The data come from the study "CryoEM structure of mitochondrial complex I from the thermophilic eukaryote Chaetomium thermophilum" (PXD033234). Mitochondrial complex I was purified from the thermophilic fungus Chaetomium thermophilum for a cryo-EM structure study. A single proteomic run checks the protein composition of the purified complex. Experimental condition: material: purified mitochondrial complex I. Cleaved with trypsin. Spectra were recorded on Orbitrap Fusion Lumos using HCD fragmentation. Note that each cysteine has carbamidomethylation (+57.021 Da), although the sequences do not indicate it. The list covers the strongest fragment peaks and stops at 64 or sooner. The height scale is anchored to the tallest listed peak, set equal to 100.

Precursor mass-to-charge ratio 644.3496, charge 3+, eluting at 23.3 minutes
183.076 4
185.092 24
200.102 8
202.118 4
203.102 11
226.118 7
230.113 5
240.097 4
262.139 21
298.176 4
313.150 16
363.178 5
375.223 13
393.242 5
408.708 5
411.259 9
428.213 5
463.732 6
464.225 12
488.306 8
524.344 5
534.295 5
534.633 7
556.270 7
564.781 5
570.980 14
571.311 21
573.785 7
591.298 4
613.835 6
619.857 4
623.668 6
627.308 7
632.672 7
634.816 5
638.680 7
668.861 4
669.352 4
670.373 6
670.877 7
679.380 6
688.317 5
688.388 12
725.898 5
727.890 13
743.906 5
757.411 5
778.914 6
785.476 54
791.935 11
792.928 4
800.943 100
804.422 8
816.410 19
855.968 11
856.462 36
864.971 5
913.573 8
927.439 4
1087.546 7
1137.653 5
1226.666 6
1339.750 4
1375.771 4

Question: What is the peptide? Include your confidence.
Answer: TTQPQHTSHKPSIIIDK (prob. 0.99)

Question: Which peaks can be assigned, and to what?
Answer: 262.139 [y2 +DK] | 375.223 [y3 +I] | 488.306 [y4 +I] | 785.476 [y7 +PSI] | 393.242 [y7++] | 913.573 [y8 +K] | 1137.653 [y10 +SH] | 619.857 [y11++ +T] | 1375.771 [y12 +H] | 688.388 [y12++] | 800.943 [y14++ +PQ] | 534.295 [y14+++] | 864.971 [y15++ +Q] | 203.102 [b2 +TT] | 428.213 [b4 +QP] | 556.270 [b5 +Q] | 573.785 [b10++] | 778.914 [b14++] | 679.380 [y12-H2O++] | 743.906 [y13-NH3++] | 791.935 [y14-H2O++] | 855.968 [y15-H2O++] | 856.462 [y15-NH3++] | 185.092 [b2-H2O] | 313.150 [b3-H2O] | 564.781 [b10-H2O++] | 202.118 [int TQ-CO] | 226.118 [int QP] | 230.113 [int TQ] | 298.176 [int PSI] | 363.178 [int PQH] | 411.259 [int PSII] | 464.225 [int PQHT] | 524.344 [int PSIII] | 688.317 [int PQHTSH] | 534.633 [y14+++ M+1]